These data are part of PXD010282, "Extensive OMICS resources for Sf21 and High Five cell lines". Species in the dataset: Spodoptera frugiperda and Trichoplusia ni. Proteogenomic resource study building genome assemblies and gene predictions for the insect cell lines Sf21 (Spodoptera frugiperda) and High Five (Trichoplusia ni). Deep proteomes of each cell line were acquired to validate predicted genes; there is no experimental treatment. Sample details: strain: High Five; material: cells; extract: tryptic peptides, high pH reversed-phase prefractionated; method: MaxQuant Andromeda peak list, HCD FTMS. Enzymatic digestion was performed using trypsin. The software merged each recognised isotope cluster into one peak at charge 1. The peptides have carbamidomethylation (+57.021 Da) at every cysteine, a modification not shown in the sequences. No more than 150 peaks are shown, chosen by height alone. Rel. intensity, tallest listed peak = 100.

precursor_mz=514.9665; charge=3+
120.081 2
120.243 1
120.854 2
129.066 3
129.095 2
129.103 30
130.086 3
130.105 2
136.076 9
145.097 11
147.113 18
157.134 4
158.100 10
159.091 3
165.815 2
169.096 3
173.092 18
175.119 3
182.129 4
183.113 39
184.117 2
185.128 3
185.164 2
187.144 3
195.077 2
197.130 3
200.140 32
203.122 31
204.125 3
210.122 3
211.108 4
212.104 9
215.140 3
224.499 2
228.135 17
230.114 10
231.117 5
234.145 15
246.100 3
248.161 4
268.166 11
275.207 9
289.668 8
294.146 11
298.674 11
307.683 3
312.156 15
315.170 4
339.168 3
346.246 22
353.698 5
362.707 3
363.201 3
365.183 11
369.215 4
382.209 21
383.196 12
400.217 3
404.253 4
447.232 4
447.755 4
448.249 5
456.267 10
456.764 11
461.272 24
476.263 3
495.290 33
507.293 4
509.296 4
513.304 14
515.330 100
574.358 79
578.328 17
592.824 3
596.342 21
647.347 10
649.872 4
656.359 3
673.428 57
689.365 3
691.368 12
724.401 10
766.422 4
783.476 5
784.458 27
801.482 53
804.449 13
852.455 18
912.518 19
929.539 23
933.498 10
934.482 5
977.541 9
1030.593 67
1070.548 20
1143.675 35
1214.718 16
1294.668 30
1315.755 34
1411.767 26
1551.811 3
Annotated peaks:
ion	m/z
y1	147.113
y2	275.207
y3	346.246
y4	461.272
y5	574.358
y6	673.428
y7	801.482
y8	929.539
y9	1030.593
y10	1143.675
y11	1214.718
y12	1315.755
b2	228.135
b4	400.217
b5	513.304
y1-H2O	129.103
y1-NH3	130.086
y7-H2O	783.476
y7-NH3	784.458
y8-NH3	912.518
y8-H2O++	456.267
y8-NH3++	456.764
y9-NH3++	507.293
y12-NH3++	649.872
b2-H2O	210.122
b2-NH3	211.108
b3-NH3	312.156
b4-H2O	382.209
b4-NH3	383.196
b5-H2O	495.290
b6-H2O	596.342
b7-H2O	724.401
b8-H2O	852.455
a2	200.140
precursor-NH3+++	509.296
internal TA-CO	145.097
internal AL-CO	157.134
internal TA	173.092
internal AL	185.128
internal LT-CO	187.144
internal LT-H2O	197.130
internal TQ-H2O	212.104
internal LT	215.140
internal TQ	230.114
y1-H2O isotope	130.105
Potential peptides:
#1 QVTALTQQVLDAKK, probability 99%
Modified residues: none; Theoretical neutral mass: 1541.8777 Da; Precursor mass error: -0.0 ppm; Bonds covered: 12 of 13; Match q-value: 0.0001; Protein's organism: Trichoplusia ni; Order not shown by the fragments: Q1-V2